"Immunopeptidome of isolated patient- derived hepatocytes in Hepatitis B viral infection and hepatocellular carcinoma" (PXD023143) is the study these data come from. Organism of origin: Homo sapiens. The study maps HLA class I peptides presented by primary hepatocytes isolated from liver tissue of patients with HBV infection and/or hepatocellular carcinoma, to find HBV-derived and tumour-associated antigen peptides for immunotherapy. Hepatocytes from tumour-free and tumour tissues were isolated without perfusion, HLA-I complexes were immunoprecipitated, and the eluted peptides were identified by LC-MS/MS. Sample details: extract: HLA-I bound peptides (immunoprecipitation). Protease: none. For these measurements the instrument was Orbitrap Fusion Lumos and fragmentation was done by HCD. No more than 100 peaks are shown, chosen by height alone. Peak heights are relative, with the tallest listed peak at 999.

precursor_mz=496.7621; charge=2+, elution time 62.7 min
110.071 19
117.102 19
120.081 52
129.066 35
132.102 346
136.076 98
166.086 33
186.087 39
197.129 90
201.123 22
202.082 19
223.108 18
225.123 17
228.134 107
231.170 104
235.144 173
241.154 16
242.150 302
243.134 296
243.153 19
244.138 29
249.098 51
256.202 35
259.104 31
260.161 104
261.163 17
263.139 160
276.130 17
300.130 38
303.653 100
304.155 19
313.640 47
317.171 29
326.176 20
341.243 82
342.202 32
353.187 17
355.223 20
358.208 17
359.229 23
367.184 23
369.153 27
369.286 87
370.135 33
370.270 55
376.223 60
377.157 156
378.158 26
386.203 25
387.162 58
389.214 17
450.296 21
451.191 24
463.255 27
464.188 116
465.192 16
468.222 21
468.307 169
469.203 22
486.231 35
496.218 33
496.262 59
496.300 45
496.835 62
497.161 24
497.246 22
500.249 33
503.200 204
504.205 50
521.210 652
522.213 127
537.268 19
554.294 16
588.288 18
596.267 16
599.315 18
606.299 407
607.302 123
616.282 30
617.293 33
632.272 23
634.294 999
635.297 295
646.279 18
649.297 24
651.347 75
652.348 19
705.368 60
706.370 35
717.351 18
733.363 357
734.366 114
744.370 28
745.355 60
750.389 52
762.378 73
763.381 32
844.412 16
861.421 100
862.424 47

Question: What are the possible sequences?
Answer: [-17.0265]-QHQSGIVQL - 0.99

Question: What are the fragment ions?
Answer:
b6	634.294
b5	521.210
a6	606.299
b7	733.363
y1	132.102
y2-18	242.150
y2-17	243.134
b6 isotope	635.297
b5-18	503.200
b3	377.157
b5 isotope	522.213
a6 isotope	607.302
b4	464.188
b7 isotope	734.366
VQ internal	228.134
y2	260.161
b8	861.421
a7	705.368
b2	249.098
b5-18 isotope	504.205
b8 isotope	862.424
a7 isotope	706.370
y3-17	342.202
b6-18	616.282
y2-17 isotope	244.138
b3 isotope	378.158
QSGI internal	386.203
b7^2	367.184
y3	359.229
imm(H)	110.071
y2-18 isotope	243.153
y2 isotope	261.163
b4 isotope	465.192

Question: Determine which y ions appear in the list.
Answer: y1, y2 and y3.

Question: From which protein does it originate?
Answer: Angio-associated migratory cell protein (AAMP, Q13685), residues 356 to 364.